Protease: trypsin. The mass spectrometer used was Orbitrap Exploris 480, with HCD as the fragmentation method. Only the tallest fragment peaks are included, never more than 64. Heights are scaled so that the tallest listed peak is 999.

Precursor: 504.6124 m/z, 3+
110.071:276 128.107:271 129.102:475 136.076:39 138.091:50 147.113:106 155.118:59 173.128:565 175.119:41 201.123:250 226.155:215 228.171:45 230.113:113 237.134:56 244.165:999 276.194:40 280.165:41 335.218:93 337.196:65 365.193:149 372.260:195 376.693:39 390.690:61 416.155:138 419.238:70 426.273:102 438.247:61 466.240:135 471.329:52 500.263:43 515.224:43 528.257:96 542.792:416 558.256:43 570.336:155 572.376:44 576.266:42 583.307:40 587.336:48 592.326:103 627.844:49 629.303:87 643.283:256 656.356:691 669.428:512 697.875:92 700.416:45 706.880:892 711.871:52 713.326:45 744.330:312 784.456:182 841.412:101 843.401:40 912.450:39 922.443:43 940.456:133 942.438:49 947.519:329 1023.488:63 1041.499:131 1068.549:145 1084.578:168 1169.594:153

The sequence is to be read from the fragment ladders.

The neutral mass calculated from the precursor m/z 504.6124 and charge 3+ is 1510.815 Da.

y ions in order from the C-terminus, measured from water plus a proton (19.018):
y1 147.113: +128.095 = K
y2 244.165: +97.052 = P
y3 372.260: +128.095 = K
y4 471.329: +99.069 = V
y5 572.376: +101.047 = T
y6 669.428: +97.052 = P
y7 784.456: +115.028 = D
y8 947.519: +163.063 = Y
y9 1084.578: +137.059 = H
Remaining mass between the last y ion and MH+: 427.24 = a gap that this step does not resolve

Start at 1.007 (a proton) and follow the b series from the N-terminus:
b2 201.123: +200.116 = tentatively L/I + S, or T + V, order unknown
b? 843.401: +642.278 = a gap that this step does not resolve
b? 940.456: +97.055 = P
b? 1041.499: +101.043 = T

b 201.123 plus y 1084.578 differs from the neutral mass plus two protons by 227.13 = tentatively A + R, or L/I + N, or Q + V, order unknown

Combined: {200.116}{227.13}HYDPTVKPK. These steps give only the mass of each gap.

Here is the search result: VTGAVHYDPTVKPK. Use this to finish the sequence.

200.116: VT, 200.116 by calculation
227.13: GAV, 227.127 by calculation
The peptide's calculated mass is 1510.814 Da.

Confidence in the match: 99%
Fragment matches:
ion	m/z
immonium H	110.071
y1-H2O	129.102
immonium Y	136.076
y1	147.113
a2	173.128
b2	201.123
y2-H2O	226.155
int VK	228.171
int TGA	230.113
int VH	237.134
y2	244.165
y6²⁺	335.218
int GAVH	365.193
y3	372.260
int HYD	416.155
int PTVK	426.273
y4	471.329
int VHYD	515.224
y9²⁺	542.792
y5	572.376
y10²⁺	592.326
y11²⁺	627.844
y12²⁺	656.356
y6	669.428
y13-H2O²⁺	697.875
y13²⁺	706.880
y7	784.456
b8	843.401
b9-H2O	922.443
b9	940.456
y8	947.519
b10-H2O	1023.488
b10	1041.499
y9	1084.578